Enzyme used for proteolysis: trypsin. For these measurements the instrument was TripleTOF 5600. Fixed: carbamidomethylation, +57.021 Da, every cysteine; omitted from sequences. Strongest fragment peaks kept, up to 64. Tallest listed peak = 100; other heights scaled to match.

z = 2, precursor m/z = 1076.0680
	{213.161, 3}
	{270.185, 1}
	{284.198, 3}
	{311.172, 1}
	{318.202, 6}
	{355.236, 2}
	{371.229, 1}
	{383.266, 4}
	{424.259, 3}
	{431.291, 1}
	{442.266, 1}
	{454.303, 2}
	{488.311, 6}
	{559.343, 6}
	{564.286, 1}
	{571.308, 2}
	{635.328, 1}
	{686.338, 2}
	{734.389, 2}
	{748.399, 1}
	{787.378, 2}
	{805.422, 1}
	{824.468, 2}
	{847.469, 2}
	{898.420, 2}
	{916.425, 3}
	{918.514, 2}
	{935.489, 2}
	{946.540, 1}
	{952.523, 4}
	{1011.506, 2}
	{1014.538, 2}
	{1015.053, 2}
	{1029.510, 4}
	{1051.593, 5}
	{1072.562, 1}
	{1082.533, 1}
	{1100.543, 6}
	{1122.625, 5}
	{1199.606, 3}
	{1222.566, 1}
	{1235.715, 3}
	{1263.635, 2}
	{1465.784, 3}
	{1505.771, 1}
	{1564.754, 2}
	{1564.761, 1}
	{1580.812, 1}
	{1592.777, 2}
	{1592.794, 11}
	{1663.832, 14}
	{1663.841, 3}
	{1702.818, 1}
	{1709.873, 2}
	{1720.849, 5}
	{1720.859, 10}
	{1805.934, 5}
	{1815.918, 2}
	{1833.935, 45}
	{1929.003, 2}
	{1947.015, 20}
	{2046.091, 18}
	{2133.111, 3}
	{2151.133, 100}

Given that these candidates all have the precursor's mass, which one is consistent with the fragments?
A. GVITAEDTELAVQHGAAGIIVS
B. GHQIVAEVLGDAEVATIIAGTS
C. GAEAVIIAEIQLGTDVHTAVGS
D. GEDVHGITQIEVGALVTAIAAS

The answer is A, GVITAEDTELAVQHGAAGIIVS.

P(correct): 99%
Peaks accounted for: 213.161 int VI, 270.185 b3, 284.198 int LAV, 318.202 y3, 355.236 int AGII, 371.229 b4, 383.266 int GIIV, 424.259 b5-H2O, 431.291 y4, 442.266 b5, 488.311 y5, 559.343 y6, 571.308 b6, 686.338 b7, 787.378 b8, 824.468 y9, 898.420 b9-H2O, 916.425 b9, 935.489 y10-NH3, 952.523 y10, 1011.506 b10-H2O, 1014.538 b21-H2O++, 1029.510 b10, 1051.593 y11, 1082.533 b11-H2O, 1100.543 b11, 1122.625 y12, 1199.606 b12, 1235.715 y13, 1465.784 y15, 1580.812 y16, 1592.794 b16, 1663.832 b17, 1702.818 b18-H2O, 1709.873 y17, 1720.849 b18, 1805.934 a19, 1815.918 b19-H2O, 1833.935 b19, 1929.003 b20-H2O, 1947.015 b20, 2046.091 b21, 2151.133 precursor